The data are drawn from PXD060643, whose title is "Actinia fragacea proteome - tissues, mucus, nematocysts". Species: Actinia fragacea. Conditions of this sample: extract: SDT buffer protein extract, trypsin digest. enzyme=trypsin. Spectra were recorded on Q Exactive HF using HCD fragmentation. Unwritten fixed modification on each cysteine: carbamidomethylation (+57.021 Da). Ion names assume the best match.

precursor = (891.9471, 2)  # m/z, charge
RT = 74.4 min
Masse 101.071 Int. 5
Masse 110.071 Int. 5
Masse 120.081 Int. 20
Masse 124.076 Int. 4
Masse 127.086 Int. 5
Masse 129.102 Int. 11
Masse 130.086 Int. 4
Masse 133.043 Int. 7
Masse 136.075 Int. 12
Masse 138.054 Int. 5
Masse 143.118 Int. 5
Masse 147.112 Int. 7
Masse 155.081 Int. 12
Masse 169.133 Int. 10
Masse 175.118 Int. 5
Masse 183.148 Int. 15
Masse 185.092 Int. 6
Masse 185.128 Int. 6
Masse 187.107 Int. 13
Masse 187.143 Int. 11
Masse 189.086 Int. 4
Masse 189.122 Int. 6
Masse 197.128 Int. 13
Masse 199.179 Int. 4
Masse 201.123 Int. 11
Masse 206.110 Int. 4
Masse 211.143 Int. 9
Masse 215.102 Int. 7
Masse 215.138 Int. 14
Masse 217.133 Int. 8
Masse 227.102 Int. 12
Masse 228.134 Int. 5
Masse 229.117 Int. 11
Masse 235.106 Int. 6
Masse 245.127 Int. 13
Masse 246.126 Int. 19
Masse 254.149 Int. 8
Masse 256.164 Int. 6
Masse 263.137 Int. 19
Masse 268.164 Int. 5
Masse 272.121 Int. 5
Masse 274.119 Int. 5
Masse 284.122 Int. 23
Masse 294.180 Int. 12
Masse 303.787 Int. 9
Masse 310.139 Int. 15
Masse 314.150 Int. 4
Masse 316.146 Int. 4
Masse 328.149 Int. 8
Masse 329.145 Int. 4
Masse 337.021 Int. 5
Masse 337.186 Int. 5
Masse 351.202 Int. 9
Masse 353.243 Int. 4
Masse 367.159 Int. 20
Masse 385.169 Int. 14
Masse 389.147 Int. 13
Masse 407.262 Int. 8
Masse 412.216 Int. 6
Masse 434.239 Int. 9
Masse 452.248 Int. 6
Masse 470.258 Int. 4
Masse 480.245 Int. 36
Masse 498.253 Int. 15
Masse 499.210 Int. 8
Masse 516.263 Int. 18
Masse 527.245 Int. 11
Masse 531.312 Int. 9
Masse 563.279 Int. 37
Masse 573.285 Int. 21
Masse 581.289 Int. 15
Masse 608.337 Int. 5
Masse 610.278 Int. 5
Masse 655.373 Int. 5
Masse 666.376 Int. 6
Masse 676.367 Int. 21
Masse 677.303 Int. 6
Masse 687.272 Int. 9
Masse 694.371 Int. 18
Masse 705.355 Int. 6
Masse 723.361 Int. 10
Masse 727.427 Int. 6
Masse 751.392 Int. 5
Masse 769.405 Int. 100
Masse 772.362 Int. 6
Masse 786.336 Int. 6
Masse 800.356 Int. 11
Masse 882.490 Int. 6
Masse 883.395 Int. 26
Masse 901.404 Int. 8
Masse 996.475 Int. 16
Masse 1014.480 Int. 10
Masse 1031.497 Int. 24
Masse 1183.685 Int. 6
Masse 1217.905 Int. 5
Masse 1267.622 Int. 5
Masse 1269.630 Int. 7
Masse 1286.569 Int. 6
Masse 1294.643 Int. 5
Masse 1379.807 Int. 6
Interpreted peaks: 133.043 [a1], 189.122 [y2], 246.126 [a2], 254.149 [int(PVG)], 268.164 [int(GPI)], 274.119 [b2], 284.122 [int(GPE)], 310.139 [int(PET-H2O)], 316.146 [int(IDS)], 328.149 [int(PET)], 351.202 [int(PVGP)], 385.169 [int(GPET)], 389.147 [b3], 480.245 [int(PVGPE)], 498.253 [y5-H2O], 516.263 [y5], 573.285 [y6], 581.289 [int(PVGPET)], 687.272 [b7], 751.392 [y8-H2O], 769.405 [y8], 772.362 [a8], 800.356 [b8], 882.490 [y9], 883.395 [b9-H2O], 901.404 [b9], 996.475 [b10-H2O], 1014.480 [b10], 1267.622 [b13]
Call: CIDSGGPITIPVGPETLG
Certainty: 0.99
Modified residues: only the fixed ones; Theoretical neutral mass: 1781.8870 Da; Error: -4.1 ppm; Intensity explained: 42%; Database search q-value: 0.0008; Termini: one end was not made by the enzyme; Residues whose order the peaks leave open: C1-I2, S4-P7, P11-V12, P14-T16, L17-G18